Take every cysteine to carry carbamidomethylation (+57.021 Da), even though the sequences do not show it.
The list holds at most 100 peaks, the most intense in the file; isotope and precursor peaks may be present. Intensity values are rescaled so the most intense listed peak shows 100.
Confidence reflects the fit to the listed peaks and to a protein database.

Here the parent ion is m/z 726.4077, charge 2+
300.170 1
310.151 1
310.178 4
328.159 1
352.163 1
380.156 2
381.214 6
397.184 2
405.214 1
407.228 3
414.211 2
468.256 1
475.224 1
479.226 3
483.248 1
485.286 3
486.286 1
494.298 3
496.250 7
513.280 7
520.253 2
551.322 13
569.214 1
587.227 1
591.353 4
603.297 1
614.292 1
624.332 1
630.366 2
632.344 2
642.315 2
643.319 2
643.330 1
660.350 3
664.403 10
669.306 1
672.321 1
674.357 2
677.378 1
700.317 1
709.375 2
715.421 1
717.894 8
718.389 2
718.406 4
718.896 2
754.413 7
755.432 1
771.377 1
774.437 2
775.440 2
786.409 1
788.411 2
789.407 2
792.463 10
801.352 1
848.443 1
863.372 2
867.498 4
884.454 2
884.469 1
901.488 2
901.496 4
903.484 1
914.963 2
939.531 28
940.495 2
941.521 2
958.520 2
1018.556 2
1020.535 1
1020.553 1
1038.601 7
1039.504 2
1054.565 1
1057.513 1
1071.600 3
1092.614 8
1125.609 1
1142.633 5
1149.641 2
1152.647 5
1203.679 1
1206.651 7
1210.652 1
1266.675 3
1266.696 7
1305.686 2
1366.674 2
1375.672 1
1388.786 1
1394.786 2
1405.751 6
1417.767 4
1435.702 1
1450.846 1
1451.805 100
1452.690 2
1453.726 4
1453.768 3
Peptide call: GKNNVFQIGLAYK (secure, 99%)
Modified residues: none
Elemental formula: C67H106N18O18
Calculated monoisotopic mass: 1450.7932 Da
Precursor mass error: +5.2 ppm
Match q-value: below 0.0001
Peak assignments: 1451.805: prec; 939.531: y8; 551.322: y5; 792.463: y7; 664.403: y6; 717.894: prec-NH3^2; 1038.601: y9; 513.280: b5; 496.250: b5-NH3; 381.214: y3; 1152.647: y10; 1142.633: b11; 310.178: y2; 660.350: b6; 1071.600: b10; 485.286: a5; 1266.675: y11; 494.298: y4; 1394.786: y12; 901.488: b8; 1305.686: b12; 788.411: b7; 958.520: b9; 397.184: b4-NH3; 414.211: b4; 940.495: b9-H2O; 1125.609: b11-NH3; 486.286: a5 M+1; 300.170: b3; 771.377: b7-NH3; 405.214: GLAY internal; 643.330: b6-NH3; 884.469: b8-NH3; 1054.565: b10-NH3
Further peaks fit a co-eluting peptide: SCGGPQLYIAYPK (2+), giving 407.228: y3; 587.227: b6; 591.353: y5; 754.413: y6; 863.372: b8; 867.498: y7; 1092.614: y9; 1149.641: y10; 1206.651: y11

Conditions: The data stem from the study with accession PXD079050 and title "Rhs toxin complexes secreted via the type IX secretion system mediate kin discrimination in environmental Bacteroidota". Sampled organism(s): Chryseobacterium nematophagum. Experimental condition: material: culture supernatant (secreted proteins); time: overnight culture; extract: TCA precipitation. Digestion of the proteins employed trypsin. Measurements were performed with timsTOF HT as the instrument.